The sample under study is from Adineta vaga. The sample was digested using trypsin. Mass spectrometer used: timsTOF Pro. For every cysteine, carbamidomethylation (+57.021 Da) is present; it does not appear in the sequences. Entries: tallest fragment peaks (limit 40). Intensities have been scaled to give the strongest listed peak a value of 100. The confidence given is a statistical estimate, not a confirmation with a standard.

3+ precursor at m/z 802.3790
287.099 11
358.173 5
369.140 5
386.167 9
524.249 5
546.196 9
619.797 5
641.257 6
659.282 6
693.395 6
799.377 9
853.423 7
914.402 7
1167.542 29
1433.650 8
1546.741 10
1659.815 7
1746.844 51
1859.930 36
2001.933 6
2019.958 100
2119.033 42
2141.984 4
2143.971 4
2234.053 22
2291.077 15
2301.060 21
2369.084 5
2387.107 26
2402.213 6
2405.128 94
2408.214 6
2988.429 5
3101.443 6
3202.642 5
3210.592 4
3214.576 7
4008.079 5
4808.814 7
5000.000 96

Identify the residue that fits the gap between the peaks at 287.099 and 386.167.
Peak-to-peak difference 99.068; matches valine (V), residue mass 99.068.

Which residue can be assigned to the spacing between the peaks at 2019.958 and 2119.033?
Measured gap 99.075 versus residue mass 99.068: a match to valine (V).

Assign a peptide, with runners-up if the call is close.
NGDVCISILHEPGVDQFGYER (prob. 99%)

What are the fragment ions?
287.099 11 b3
358.173 5 a4
369.140 5 b4-NH3
386.167 9 b4
524.249 5 y4
546.196 9 b5
619.797 5 b11(2+)
641.257 6 unassigned
659.282 6 b6
693.395 6 unassigned
799.377 9 y6
853.423 7 unassigned
914.402 7 y7
1167.542 29 y10
1433.650 8 y12
1546.741 10 y13
1659.815 7 y14
1746.844 51 y15
1859.930 36 y16
2001.933 6 unassigned
2019.958 100 y17
2119.033 42 y18
2141.984 4 unassigned
2143.971 4 unassigned
2234.053 22 y19
2291.077 15 y20
2301.060 21 unassigned
2369.084 5 unassigned
2387.107 26 unassigned
2402.213 6 unassigned
2405.128 94 prec
2408.214 6 unassigned
2988.429 5 unassigned
3101.443 6 unassigned
3202.642 5 unassigned
3210.592 4 unassigned
3214.576 7 unassigned
4008.079 5 unassigned
4808.814 7 unassigned
5000.000 96 unassigned

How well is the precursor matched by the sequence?
The m/z calculates to 802.3779, so the error is +1.4 ppm.

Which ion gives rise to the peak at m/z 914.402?
Ion y7 is the peak at m/z 914.402: the last 7 residues (DQFGYER), charge 1+.

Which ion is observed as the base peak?
You are looking at y17 at m/z 2019.958, which corresponds to the last 17 residues (CISILHEPGVDQFGYER), charge 1+.

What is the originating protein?
E2 ubiquitin-conjugating enzyme (EDS130_LOCUS32073, A0A814YLJ4, Adineta ricciae), residues 84 to 104; number of other genes with the same peptide: 3.